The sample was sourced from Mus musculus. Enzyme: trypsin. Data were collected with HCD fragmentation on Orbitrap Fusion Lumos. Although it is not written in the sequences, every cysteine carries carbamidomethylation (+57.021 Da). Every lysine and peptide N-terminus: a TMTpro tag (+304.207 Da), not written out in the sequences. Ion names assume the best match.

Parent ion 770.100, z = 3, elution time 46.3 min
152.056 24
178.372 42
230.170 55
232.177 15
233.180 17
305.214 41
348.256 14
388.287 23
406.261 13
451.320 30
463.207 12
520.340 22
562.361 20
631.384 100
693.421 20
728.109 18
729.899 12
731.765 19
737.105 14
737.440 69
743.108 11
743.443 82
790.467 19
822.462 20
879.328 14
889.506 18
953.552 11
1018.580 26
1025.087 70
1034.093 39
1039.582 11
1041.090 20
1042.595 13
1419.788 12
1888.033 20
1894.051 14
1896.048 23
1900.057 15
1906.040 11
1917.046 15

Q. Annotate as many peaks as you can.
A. intact tag (305.21), b1 (406.26), y1 (451.32), b2 (562.36), b3-H3PO4 (631.38), y3 (693.42), p-H3PO4+++ (737.44), y8++ (790.47), y4 (822.46)

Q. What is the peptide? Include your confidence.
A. TRS(ph)PVEKENQK 0.99

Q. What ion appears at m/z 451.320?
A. Assignment for m/z 451.320: y1, i.e. the last residue (K), charge 1+.

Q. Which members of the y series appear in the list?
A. y1, y3, y4 and y8.

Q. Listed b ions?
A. b1 and b2.